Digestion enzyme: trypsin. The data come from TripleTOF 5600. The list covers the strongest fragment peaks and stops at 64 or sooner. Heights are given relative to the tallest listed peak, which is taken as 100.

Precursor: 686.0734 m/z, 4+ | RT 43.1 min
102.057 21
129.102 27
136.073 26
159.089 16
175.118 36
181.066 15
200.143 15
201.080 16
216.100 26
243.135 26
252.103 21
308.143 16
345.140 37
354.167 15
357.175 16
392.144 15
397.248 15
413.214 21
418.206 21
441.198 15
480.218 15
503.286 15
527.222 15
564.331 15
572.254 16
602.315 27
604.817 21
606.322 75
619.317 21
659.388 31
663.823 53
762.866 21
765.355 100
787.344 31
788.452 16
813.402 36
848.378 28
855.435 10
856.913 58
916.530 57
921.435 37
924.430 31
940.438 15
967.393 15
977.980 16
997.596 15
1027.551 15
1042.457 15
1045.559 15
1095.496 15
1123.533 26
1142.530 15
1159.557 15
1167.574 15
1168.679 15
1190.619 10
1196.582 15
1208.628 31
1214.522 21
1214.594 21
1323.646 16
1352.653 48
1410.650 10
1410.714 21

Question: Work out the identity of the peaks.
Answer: 102.06 (immonium E), 136.07 (immonium Y), 175.12 (y1), 216.10 (b2), 243.14 (internal EI), 345.14 (b3), 357.18 (internal NEI), 418.21 (y3), 441.20 (b4-NH3), 604.82 (y9++), 659.39 (y5), 762.87 (y12++), 787.34 (b7), 813.40 (y13++), 848.38 (y14-NH3++), 856.91 (y14++), 916.53 (y7), 921.44 (y15++), 977.98 (y16++), 1027.55 (y8-H2O), 1045.56 (y8), 1142.53 (y19++), 1190.62 (y9-H2O), 1208.63 (y9), 1323.65 (y10), 1410.71 (y11)

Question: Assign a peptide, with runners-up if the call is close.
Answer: TNEIAEELESTNSDYEKEKLNER
Est. probability: 0.99